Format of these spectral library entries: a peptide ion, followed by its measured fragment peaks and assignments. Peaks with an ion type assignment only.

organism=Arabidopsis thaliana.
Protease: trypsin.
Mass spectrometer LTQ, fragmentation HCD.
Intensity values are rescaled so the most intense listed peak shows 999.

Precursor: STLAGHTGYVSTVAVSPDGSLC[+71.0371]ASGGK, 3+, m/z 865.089
1062.484  999 = y11+
1149.515  565 = y12+
531.745  402 = y11++
850.405  298 = y9+
1157.554  294 = b12-H2O+
987.486  273 = b10+
888.420  244 = b9+
579.281  241 = b12-H2O++
593.270  239 = y6+
628.815  233 = b13-H2O++
965.429  198 = y10+
129.102  191 = y1-H2O+
575.262  190 = y12++
1248.585  188 = y13+
1345.663  188 = b14+
1319.632  177 = y14+
348.186  156 = y4+
1175.565  150 = b12+
258.144  145 = int. AVS
136.076  132 = Imm-Y
143.117  130 = int. VA-CO
494.246  121 = b10++
147.112  120 = y1+
419.225  118 = y5+
261.155  101 = y3+
1056.514  96 = b11-H2O+
187.107  90 = y2-NH3+
171.112  89 = int. VA
1044.468  83 = y11-H2O+
1274.635  82 = b13+
204.133  81 = y2+
668.329  80 = b7+
1256.611  79 = b13-H2O+
567.283  79 = b6+
130.086  73 = y1-NH3+
171.076  71 = b2-H2O+
673.336  71 = b14++
1074.517  71 = b11+
201.122  69 = int. TV
284.160  65 = b3-H2O+
1131.521  65 = y12-H2O+
213.086  63 = int. PD
1230.576  62 = y13-H2O+
189.086  62 = b2+
588.279  61 = b12++
Est. probability: 0.90